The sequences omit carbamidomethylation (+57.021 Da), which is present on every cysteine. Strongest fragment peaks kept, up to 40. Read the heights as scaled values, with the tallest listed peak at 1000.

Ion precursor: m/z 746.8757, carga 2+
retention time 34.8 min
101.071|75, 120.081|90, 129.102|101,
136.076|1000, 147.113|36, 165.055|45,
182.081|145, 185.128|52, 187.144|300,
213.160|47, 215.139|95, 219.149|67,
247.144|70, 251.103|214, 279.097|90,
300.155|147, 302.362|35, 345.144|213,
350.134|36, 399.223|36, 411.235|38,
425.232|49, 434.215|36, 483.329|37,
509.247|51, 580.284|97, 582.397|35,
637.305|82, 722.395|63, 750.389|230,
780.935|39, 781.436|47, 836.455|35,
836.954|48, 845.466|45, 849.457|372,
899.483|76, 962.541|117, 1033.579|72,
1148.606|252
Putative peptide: LGNSHAGIVLADYY, probability 0.99
Modified residues: none | Theoretical neutral mass: 1491.7358 Da | Precursor error: +0.7 ppm | Precursor neutral mass: 1491.737 Da | Order not shown by the fragments: L1-H5
Explained peaks: imm(Y) at 136.076 | y1 at 182.081 | internal LA at 185.128 | internal IV at 213.160 | internal DY-CO at 251.103 | internal DY at 279.097 | internal LAD at 300.155 | y2 at 345.144 | internal ADY at 350.134 | internal VLAD at 399.223 | b9++ at 425.232 | b5 at 509.247 | b6 at 580.284 | b7 at 637.305 | a8 at 722.395 | b8 at 750.389 | b9 at 849.457 | b10 at 962.541 | b11 at 1033.579 | b12 at 1148.606

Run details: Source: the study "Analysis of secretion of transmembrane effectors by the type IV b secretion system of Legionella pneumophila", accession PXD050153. organism=Legionella pneumophila. The proteins underwent trypsin digestion. The measurements used Q Exactive as the mass spectrometer and HCD for fragmentation.